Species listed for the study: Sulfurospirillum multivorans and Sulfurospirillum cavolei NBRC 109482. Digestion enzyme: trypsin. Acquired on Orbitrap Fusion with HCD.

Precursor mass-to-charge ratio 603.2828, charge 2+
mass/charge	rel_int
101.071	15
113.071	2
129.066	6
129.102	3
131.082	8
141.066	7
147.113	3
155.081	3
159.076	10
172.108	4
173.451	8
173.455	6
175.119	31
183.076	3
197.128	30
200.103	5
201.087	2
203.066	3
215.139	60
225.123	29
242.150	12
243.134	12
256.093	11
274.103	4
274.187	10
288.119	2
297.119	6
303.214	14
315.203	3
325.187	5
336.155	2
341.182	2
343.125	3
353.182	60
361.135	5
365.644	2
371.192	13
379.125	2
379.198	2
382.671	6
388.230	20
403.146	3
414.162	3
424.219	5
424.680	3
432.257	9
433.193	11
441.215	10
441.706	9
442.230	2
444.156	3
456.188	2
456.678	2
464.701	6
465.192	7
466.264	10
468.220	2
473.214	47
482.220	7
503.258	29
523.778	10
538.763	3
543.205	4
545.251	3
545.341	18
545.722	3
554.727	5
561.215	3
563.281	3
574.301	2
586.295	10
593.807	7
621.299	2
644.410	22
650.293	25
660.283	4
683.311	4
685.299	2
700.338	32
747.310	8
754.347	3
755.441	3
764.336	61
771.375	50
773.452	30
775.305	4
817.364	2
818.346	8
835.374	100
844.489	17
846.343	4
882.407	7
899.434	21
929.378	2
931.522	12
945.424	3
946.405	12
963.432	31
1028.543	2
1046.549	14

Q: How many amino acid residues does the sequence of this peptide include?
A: Its length is 10 residues.

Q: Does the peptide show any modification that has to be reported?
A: Yep: oxidation on M6.

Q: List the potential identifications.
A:
1. ELQANM[Oxidation]DNVR, 0.99

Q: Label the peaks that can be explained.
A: 101.07 Q immonium, 172.11 int QA-CO, 175.12 y1, 200.10 int QA, 215.14 a2, 225.12 b2-H2O, 242.15 int LQ, 243.13 b2, 274.19 y2, 353.18 b3-H2O, 371.19 b3, 382.67 y6++, 388.23 y3, 424.22 b4-H2O, 442.23 b4, 473.21 y8-H2O++, 482.22 y8++, 503.26 y4, 538.76 y9++, 586.30 y5-CH4SO, 650.29 y5, 685.30 b6-H2O, 700.34 y6-CH4SO, 747.31 y6-NH3, 764.34 y6, 771.38 y7-CH4SO, 817.36 y7-H2O, 835.37 y7, 899.43 y8-CH4SO, 945.42 y8-H2O, 946.41 y8-NH3, 963.43 y8
Probable co-eluting peptide: GTDSAEVIEKR (2+, m/z 602.81): 159.08 b2, 274.10 b3, 303.21 y2, 361.14 b4, 432.26 y3, 545.34 y4, 561.22 b6, 644.41 y5, 660.28 b7, 773.45 y6, 844.49 y7, 931.52 y8, 1046.55 y9